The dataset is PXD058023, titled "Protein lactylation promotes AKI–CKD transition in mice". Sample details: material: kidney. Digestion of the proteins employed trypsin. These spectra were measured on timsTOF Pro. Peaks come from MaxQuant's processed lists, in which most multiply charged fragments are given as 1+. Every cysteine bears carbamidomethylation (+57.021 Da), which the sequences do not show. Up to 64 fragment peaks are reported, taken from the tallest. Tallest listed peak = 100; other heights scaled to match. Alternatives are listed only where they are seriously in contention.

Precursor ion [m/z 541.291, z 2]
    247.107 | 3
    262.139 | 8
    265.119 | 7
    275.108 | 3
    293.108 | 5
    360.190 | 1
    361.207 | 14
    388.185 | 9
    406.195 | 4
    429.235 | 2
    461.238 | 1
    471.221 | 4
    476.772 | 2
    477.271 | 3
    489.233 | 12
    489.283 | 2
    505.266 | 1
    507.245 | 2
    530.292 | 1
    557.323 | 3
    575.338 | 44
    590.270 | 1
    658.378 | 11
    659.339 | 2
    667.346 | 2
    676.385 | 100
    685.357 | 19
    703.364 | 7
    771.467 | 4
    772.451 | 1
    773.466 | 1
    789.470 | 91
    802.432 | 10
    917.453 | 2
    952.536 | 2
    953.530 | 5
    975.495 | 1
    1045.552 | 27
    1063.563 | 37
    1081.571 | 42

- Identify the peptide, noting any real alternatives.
  EYLTK(+86.04)VDK, probability 90%

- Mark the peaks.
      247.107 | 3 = ?
    262.139 | 8 = y2+
    265.119 | 7 = a2+
    275.108 | 3 = ?
    293.108 | 5 = ?
    360.190 | 1 = ?
    361.207 | 14 = y3+
    388.185 | 9 = b3-H2O+
    406.195 | 4 = b3+
    429.235 | 2 = internal K(+86.04)VD
    461.238 | 1 = ?
    471.221 | 4 = ?
    476.772 | 2 = y7++
    477.271 | 3 = ?
    489.233 | 12 = b4-H2O+
    489.283 | 2 = ?
    505.266 | 1 = ?
    507.245 | 2 = b4+
    530.292 | 1 = ?
    557.323 | 3 = y4-H2O+
    575.338 | 44 = y4+
    590.270 | 1 = ?
    658.378 | 11 = y5-H2O+
    659.339 | 2 = ?
    667.346 | 2 = ?
    676.385 | 100 = y5+
    685.357 | 19 = ?
    703.364 | 7 = b5-H2O+
    771.467 | 4 = ?
    772.451 | 1 = ?
    773.466 | 1 = ?
    789.470 | 91 = y6+
    802.432 | 10 = b6-H2O+
    917.453 | 2 = b7-H2O+
    952.536 | 2 = y7+
    953.530 | 5 = ?
    975.495 | 1 = ?
    1045.552 | 27 = ?
    1063.563 | 37 = ?
    1081.571 | 42 = parent+

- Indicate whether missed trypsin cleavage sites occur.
  No missed cleavages.

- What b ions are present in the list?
  b3 and b4.

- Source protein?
  Clathrin heavy chain 1 (Cltc, Q68FD5), residues 1605 to 1612; the same sequence is also encoded elsewhere (other genes: 1).